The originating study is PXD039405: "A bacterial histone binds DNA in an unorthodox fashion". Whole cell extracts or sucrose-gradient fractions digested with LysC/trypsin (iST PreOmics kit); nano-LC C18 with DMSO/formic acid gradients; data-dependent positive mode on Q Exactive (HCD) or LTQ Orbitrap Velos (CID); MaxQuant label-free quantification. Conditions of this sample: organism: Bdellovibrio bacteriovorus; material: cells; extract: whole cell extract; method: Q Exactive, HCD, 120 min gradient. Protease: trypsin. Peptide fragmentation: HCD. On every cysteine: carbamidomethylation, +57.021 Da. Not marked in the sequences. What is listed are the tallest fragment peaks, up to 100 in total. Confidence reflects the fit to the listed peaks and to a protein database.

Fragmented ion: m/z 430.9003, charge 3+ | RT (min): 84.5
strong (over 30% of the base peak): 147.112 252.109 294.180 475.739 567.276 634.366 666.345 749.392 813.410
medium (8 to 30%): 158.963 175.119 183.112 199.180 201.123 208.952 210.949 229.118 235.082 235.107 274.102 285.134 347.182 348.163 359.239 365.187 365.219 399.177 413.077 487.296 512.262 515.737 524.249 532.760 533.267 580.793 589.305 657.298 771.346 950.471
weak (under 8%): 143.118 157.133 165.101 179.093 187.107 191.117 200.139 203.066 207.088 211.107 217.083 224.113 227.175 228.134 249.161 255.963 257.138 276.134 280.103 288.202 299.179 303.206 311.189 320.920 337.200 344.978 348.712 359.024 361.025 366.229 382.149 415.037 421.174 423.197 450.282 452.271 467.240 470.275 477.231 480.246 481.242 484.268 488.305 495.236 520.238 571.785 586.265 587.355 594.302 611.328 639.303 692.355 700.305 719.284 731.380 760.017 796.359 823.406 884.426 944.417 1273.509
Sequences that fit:
  ILNHFVSDAFK 0.99
Intensity explained: 40%
Cleavages seen: 10 of 10
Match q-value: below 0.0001
Neutral mass: 1289.679 Da
Residues the ladder does not order: none
Ion assignments: 147.11 is y_1 +K | 294.18 is y_2 +F | 365.22 is y_3 +A | 183.11 is y_3^2 | 480.25 is y_4 +D | 567.28 is y_5 +S | 666.35 is y_6 +V | 813.41 is y_7 +F | 950.47 is y_8 +H | 475.74 is y_8^2 | 532.76 is y_9^2 +N | 589.31 is y_10^2 +L | 227.18 is b_2 +IL | 524.25 is y_9-17^2 | 580.79 is y_10-17^2 | 199.18 is a_2 | 274.10 is int(SDA) | 399.18 is int(NHF) | 421.17 is int(SDAF) | 512.26 is int(LNHF) | 533.27 is y_9^2+i
Probable second peptide in the scan: IDFQAIR (2+), giving 175.12 is y_1 | 229.12 is b_2 | 288.20 is y_2 | 359.24 is y_3 | 487.30 is y_4 | 634.37 is y_5 | 749.39 is y_6